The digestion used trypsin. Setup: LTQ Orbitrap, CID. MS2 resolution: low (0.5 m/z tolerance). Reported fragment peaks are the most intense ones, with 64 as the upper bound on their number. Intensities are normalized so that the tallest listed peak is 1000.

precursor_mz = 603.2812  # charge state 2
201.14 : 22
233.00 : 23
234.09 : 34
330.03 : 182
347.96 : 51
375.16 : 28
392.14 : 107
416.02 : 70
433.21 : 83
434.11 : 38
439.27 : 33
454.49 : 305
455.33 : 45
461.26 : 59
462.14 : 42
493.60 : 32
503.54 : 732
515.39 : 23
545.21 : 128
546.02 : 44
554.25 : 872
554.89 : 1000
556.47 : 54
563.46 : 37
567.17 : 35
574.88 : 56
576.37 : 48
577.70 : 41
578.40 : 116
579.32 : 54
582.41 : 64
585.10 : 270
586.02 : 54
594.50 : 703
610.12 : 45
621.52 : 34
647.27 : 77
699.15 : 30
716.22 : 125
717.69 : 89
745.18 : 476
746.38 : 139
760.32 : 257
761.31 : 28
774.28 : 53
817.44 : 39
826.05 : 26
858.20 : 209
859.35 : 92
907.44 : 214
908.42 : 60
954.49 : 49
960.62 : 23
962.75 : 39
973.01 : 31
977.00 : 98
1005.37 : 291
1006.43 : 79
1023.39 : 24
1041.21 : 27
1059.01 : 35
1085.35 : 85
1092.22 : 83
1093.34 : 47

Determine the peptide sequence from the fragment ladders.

Neutral mass 1204.548 Da (precursor m/z 603.2812, 2+).

Stepping through the y ions from the C-terminus, beginning from water plus a proton (19.018):
y2 234.09: +215.07 = a gap that could be K/Q + S, or N + T
y4 392.14: +158.05 = a gap that could be A + S, or G + T
y5 578.40: +186.26 = W
y(n) 745.18: +166.78 = a gap, not read here
y(n) 858.20: +113.02 = L/I
y(n) 1005.37: +147.17 = F
y(n) 1092.22: +86.85 = S
The whole peptide (MH+) lies 113.34 above the last y ion, matching L/I

Take a proton (1.007) as the start and read the b series from the N-terminus:
b2 201.14: +200.13 = a gap that could be A + E, or L/I + S, or T + V
b4 461.26: +260.12 = a gap that could be E + M, or F + L/I, or L/I + M(+15.99), or P + Y

That gives LSFL[gap 166.78]W[gap 158.05][gap 215.07]; these steps do not settle the rest. I and L are not distinguished.

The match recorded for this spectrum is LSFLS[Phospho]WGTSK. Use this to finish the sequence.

166.78: S[Phospho], 166.998 by calculation
158.05: GT, 158.069 by calculation
215.07: SK, 215.127 by calculation
Total: 1204.553 Da calculated, 1204.548 Da from the precursor.

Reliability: 0.99
Identified fragments: y(2) at 234.09 | y(4) at 392.14 | y(5) at 578.40 | y(6) at 745.18 | y(7) at 858.20 | y(8) at 1005.37 | y(8)(2+) at 503.54 | y(9) at 1092.22 | b(2) at 201.14 | b(4) at 461.26 | y(4)-17 at 375.16 | y(6)-98 at 647.27 | y(7)-98 at 760.32 | y(8)-98 at 907.44 | y(8)-98(2+) at 454.49 | b(3)-18 at 330.03 | b(5)-18 at 610.12 | b(6)-98 at 716.22 | a(4) at 433.21 | precursor-98(2+) at 554.25 | precursor-18(2+) at 594.50 | y(5) isotope at 579.32 | y(6) isotope at 746.38 | y(7)-98 isotope at 761.31 | y(7) isotope at 859.35 | y(8)-98 isotope at 908.42 | y(8) isotope at 1006.43 | y(9) isotope at 1093.34